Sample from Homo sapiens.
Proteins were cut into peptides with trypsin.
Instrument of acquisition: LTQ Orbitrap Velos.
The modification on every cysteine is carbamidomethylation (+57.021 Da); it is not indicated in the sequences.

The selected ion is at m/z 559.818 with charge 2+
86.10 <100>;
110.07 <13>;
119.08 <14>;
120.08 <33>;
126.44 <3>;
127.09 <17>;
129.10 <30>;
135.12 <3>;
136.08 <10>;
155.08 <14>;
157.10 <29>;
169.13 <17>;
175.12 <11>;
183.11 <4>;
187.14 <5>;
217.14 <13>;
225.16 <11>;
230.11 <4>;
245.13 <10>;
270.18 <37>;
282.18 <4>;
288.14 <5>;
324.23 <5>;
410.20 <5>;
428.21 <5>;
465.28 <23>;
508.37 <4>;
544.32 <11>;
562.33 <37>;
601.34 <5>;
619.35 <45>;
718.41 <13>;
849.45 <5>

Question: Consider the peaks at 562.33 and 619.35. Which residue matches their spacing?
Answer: With a residue mass of 57.02, glycine (G) matches the gap of 57.02.

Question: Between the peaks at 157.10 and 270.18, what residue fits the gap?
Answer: Gap: 113.08 | Match: leucine or isoleucine (L/I) | Residue mass: 113.08

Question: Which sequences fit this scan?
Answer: GVLMVGPPGTGK[Label:13C(6)]
Confidence: 99%

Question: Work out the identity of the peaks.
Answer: 86.10: L/I immonium | 127.09: int. GP-CO | 129.10: a2 | 135.12: y1-H2O | 155.08: int. GP | 157.10: b2 | 217.14: int. LM-CO | 245.13: int. LM | 270.18: b3 | 288.14: int. MVG | 410.20: int. PPGTG | 465.28: y5 | 544.32: y6-H2O | 562.33: y6 | 601.34: y7-H2O | 619.35: y7 | 718.41: y8 | 849.45: y9

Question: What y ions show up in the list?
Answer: y5, y6, y7, y8 and y9.

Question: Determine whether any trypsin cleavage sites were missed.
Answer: No missed sites.

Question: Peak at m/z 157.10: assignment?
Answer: The ion at m/z 157.10 is b2, corresponding to the first 2 residues (GV), charge 1+.

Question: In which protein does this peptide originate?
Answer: Katanin p60 ATPase-containing subunit A-like 1 (KATNAL1, Q9BW62), residues 243 to 254 (other genes whose proteins hold it: 1).